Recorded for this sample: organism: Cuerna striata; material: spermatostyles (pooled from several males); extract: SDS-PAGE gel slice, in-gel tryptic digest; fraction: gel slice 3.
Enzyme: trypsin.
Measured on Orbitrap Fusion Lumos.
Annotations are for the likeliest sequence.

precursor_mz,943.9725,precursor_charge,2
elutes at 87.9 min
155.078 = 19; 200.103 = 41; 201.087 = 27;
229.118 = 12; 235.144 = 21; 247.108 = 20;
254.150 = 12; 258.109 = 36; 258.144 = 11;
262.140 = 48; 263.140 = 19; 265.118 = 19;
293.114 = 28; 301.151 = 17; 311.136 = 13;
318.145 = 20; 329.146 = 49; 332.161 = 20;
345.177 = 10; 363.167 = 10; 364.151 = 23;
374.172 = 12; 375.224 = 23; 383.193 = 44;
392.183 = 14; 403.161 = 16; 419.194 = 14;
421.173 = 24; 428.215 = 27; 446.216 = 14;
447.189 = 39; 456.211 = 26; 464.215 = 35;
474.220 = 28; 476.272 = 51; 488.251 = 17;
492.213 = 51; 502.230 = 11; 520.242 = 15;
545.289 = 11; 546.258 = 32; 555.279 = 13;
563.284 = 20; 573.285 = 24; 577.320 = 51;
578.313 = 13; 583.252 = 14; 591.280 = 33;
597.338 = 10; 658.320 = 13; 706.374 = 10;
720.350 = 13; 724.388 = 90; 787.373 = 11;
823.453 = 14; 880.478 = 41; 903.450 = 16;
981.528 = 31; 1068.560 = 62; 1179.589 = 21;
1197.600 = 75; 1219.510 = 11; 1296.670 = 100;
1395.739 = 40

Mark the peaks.
262.140 (y2+); 375.224 (y3+); 476.272 (y4+); 577.320 (y5+); 724.388 (y6+); 823.453 (y7+); 880.478 (y8+); 981.528 (y9+); 1068.560 (y10+); 1197.600 (y11+); 1296.670 (y12+); 1395.739 (y13+); 200.103 (b3+); 329.146 (b4+); 492.213 (b5+); 591.280 (b6+); 706.374 (y6-H2O+); 1179.589 (y11-H2O+); 311.136 (b4-H2O+); 301.151 (a4+); 464.215 (a5+); 563.284 (a6+); 201.087 (AE internal); 229.118 (VE internal); 235.144 (YV-CO internal); 258.109 (GAE internal); 258.144 (TGV internal); 263.140 (YV internal); 265.118 (EY-CO internal); 293.114 (EY internal); 345.177 (STGV internal); 364.151 (AEY internal); 374.172 (EYV-H2O internal); 392.183 (EYV internal); 421.173 (GAEY internal)

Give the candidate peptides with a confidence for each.
AGAEYVVESTGVFTTIDK
Estimated probability: 0.99
Alternative assignments: none found

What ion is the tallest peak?
Identity of m/z 1296.670: y12+ - the last 12 residues (VESTGVFTTIDK), charge 1+.

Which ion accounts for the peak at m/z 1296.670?
That peak, m/z 1296.670, is y12+: the last 12 residues (VESTGVFTTIDK), charge 1+.